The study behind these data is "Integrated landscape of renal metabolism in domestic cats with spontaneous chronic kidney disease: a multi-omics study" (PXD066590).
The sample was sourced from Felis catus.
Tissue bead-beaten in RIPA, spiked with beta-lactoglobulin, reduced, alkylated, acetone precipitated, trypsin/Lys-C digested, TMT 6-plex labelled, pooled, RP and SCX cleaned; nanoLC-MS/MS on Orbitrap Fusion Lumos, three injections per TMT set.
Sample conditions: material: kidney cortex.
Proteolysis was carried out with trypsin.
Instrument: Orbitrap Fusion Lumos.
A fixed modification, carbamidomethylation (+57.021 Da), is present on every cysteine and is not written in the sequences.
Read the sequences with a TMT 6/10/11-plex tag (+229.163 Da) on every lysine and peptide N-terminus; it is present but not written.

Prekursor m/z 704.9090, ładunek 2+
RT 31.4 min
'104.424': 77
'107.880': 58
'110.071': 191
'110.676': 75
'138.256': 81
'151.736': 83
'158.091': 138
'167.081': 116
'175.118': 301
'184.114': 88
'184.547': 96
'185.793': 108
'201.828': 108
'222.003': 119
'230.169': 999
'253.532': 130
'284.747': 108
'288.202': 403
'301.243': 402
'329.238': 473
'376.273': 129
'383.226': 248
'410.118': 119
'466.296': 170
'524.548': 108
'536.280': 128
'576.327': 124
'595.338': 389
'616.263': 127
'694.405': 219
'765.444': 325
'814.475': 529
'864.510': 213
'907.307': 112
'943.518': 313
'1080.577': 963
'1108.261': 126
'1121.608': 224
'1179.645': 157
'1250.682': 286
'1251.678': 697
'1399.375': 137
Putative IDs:
  VHEVAVQELR, probability 99%
Elemental formula: C59[13C]4H106N17[15N]O18
Precursor error: -0.2 ppm
Matched intensity: 65%
Bonds covered: 8 of 9
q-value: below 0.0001
Protein's organism: Felis catus
Measured neutral mass: 1407.803 Da
Ion assignments: 230.169 tag ion; 1080.577 y9; 814.475 y7; 329.238 b1; 288.202 y2; 301.243 a1; 595.338 b3; 765.444 b5; 943.518 y8; 175.118 y1; 383.226 b5++; 1121.608 b8; 694.405 b4; 864.510 b6; 110.071 immonium H; 466.296 b2; 158.091 y1-NH3